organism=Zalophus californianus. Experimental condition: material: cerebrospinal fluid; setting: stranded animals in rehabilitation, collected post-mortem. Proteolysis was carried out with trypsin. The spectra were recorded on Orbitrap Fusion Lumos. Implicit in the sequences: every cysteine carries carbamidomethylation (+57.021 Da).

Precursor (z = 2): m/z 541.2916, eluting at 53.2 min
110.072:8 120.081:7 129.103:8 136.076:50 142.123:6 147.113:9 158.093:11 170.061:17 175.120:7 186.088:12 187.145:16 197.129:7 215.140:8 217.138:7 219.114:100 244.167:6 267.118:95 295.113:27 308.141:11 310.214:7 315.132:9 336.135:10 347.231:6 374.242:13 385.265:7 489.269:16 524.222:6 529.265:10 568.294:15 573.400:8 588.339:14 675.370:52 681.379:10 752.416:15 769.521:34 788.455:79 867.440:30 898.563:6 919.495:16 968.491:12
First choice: LTDALYMVR
Assignment confidence: high, 99%
PTMs: none; Molecular formula: C48H80N12O14S; Calculated mass: 1080.5638 Da; Share of listed intensity explained: 23%; Backbone bonds with an ion: 6 of 8; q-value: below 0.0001; From protein: Carbonic anhydrase (CA7, A0A6J2F7P3); Taxon: Zalophus californianus; Measured neutral mass: 1080.569 Da; Residues whose order the peaks leave open: Y6-V8
Assigned peaks: 136.076: immonium Y, 158.093: y1-NH3+, 175.120: y1+, 187.145: a2+, 197.129: b2-H2O+, 215.140: b2+, 568.294: y4+, 681.379: y5+, 752.416: y6+, 867.440: y7+, 968.491: y8+
Likely co-fragmented peptide: YMLSVDNLK (2+), giving 147.113: y1+, 295.113: b2+, 374.242: y3+, 489.269: y4+, 588.339: y5+, 675.370: y6+, 788.455: y7+, 919.495: y8+